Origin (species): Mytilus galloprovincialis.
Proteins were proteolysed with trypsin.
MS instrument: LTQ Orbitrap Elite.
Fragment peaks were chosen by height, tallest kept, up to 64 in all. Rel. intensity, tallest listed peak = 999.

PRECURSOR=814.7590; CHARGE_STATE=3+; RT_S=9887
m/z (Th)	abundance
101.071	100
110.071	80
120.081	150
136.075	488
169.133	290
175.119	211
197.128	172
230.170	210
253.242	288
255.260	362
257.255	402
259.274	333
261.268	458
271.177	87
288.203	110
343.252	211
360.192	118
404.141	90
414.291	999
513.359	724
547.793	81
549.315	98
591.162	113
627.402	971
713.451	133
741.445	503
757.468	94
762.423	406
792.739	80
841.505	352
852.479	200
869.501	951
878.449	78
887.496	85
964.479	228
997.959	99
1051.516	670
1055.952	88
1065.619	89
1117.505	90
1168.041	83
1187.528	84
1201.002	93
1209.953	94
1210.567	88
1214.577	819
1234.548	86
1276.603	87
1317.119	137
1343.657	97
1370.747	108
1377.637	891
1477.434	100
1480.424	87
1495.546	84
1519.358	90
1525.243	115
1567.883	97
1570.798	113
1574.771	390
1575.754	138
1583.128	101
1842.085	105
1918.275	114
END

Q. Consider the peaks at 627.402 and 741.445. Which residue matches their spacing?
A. Here the gap is 114.043, a match for asparagine (N) with its residue mass of 114.043.

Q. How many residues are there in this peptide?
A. Peptide length = 19 residues.

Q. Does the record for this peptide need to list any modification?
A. Yes; a TMT 6/10/11-plex tag on the N-terminus.

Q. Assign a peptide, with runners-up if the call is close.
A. (+229.16)-LAVNNQPVYYSSDNVFNIR [0.99]

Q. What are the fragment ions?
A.
ion	m/z
imm. Q	101.071
imm. F	120.081
imm. Y	136.075
int. PV-CO	169.133
y1	175.119
int. PV	197.128
tag ion	230.170
y2-NH3	271.177
y2	288.203
b1	343.252
int. PVY	360.192
int. SSDN	404.141
b2	414.291
b3	513.359
y4	549.315
b4	627.402
a5	713.451
b5	741.445
y6	762.423
a6	841.505
b6-NH3	852.479
b6	869.501
y8	964.479
y9	1051.516
b8	1065.619
y10	1214.577
y11	1377.637

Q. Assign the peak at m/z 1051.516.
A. m/z 1051.516 is due to y9, that is, the last 9 residues (SSDNVFNIR), charge 1+.

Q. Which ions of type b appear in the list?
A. b1, b2, b3, b4, b5, b6 and b8.